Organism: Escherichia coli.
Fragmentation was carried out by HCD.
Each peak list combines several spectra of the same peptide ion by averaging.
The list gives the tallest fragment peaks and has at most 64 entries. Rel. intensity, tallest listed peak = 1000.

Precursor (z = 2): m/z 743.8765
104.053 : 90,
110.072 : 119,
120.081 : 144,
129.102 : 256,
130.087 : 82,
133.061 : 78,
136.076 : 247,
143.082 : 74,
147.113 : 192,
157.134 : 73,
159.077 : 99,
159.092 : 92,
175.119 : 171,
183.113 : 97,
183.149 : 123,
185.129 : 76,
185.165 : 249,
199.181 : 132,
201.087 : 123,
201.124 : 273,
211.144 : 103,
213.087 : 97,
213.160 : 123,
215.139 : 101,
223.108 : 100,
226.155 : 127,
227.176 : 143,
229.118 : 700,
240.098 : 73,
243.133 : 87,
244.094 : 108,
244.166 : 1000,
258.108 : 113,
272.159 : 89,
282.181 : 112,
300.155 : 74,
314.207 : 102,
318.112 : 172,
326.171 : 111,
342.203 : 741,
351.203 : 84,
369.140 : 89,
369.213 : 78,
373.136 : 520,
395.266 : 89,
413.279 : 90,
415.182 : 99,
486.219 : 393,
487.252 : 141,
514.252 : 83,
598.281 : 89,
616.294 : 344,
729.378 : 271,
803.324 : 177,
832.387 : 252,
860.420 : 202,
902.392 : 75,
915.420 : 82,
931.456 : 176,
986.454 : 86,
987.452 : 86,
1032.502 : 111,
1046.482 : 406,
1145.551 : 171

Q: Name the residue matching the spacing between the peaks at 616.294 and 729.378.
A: The gap equals 113.084 and corresponds to leucine or isoleucine (L/I), which has a residue mass of 113.084.

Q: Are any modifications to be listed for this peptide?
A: Yes, deamidation on Q9.

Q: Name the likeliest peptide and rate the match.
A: LDLVDAMIQ(deam)GADPK (almost certain, 99%)

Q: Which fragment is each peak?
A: y2 at 244.166, b3 at 342.203, b2 at 229.118, int(Q(deam)GAD) at 373.136, y10 at 1046.482, y6 at 616.294, a2 at 201.124, y7 at 729.378, y1-18 at 129.102, int(LV-28) at 185.165, y8 at 860.420, y1 at 147.113, y9 at 931.456, int(DAM) at 318.112, y11 at 1145.551, y5 at 487.252, y2-18 at 226.155, int(LV) at 213.160, int(Q(deam)GA) at 258.108, int(GAD) at 244.094, a3 at 314.207, int(IQ(deam)-28) at 215.139, int(DP) at 213.087, imm. M at 104.053, y6-18 at 598.281, int(IQ(deam)) at 243.133, y1-17 at 130.087, int(IQ(deam)G) at 300.155

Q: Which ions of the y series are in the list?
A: y1, y2, y5, y6, y7, y8, y9, y10 and y11.

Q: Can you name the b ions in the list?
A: b2 and b3.

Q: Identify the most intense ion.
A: m/z 244.166 is labelled y2, which refers to the last 2 residues (PK), charge 1+.